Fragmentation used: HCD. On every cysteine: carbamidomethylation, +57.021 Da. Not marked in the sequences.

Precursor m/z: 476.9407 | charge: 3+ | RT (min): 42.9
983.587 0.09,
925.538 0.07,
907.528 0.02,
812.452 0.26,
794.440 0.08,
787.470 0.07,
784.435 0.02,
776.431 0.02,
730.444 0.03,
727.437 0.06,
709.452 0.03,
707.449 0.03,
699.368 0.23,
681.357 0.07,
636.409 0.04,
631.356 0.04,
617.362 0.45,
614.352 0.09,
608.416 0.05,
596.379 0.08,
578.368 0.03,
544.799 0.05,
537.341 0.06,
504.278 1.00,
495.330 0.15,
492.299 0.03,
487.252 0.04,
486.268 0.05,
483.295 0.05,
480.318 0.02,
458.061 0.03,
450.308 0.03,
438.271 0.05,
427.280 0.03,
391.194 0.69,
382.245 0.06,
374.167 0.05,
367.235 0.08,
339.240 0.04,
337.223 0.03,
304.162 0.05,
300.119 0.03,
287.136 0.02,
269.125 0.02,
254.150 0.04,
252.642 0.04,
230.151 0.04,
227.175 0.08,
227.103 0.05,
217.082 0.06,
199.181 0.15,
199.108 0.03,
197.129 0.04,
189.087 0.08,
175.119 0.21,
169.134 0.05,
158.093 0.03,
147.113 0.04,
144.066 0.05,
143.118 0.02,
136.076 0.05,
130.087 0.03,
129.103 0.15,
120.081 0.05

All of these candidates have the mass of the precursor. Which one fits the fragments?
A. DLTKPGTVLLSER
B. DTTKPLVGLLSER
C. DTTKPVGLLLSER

C
b and y ions matched in the spectrum: 8 for A, 11 for B and 14 for C.

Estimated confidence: confident, 99%
Ions assigned: 175.119: y1, 304.162: y2, 391.194: y3, 504.278: y4, 252.642: y4²⁺, 617.362: y5, 730.444: y6, 787.470: y7, 983.587: y9, 492.299: y9²⁺, 217.082: b2, 699.368: b7, 812.452: b8, 925.538: b9, 158.093: y1-NH3, 287.136: y2-NH3, 374.167: y3-NH3, 486.268: y4-H2O, 487.252: y4-NH3, 483.295: y9-H2O²⁺, 300.119: b3-H2O, 681.357: b7-H2O, 794.440: b8-H2O, 907.528: b9-H2O, 189.087: a2, 169.134: int(PV-CO), 197.129: int(PV), 199.181: int(LL-CO), 227.175: int(LL), 230.151: int(TK), 254.150: int(PVG), 367.235: int(PVGL), 382.245: int(KPVG), 480.318: int(PVGLL)